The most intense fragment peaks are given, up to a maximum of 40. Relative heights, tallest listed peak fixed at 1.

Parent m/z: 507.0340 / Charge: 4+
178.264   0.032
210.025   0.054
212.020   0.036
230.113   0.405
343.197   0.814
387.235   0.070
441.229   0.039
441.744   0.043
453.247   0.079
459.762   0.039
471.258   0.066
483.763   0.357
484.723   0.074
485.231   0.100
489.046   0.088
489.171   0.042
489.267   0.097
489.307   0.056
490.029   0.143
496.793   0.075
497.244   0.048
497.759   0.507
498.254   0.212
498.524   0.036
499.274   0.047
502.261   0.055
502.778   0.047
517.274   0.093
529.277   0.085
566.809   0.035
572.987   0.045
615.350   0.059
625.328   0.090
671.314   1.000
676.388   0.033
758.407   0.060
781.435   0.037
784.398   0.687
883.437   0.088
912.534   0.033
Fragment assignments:
496.793,y8^2
459.762,b8^2
517.274,b9^2 +D
566.809,b10^2 +V
615.350,b16^3
502.778,precursor-17^4
Best match: HVRIPSIDDVNKLLDKY
Chance of being right: 90%
Other contenders: -
Modified residues: none; Error: +0.7 ppm; Intensity explained: 6%; Backbone bonds with an ion: 4 of 16; Source protein: EF-hand domain-containing protein (CHLRE_02g108900v5, A8I3M2); Location: 75-91; Neutral mass: 2024.107 Da; Residues whose order the peaks leave open: H1-D8, N11-K16

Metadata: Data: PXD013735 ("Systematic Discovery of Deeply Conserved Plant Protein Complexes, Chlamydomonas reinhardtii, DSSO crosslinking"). Derived from Chlamydomonas reinhardtii. Proteins were digested with chymotrypsin. MS instrument: Orbitrap Fusion Lumos | fragmentation: CID.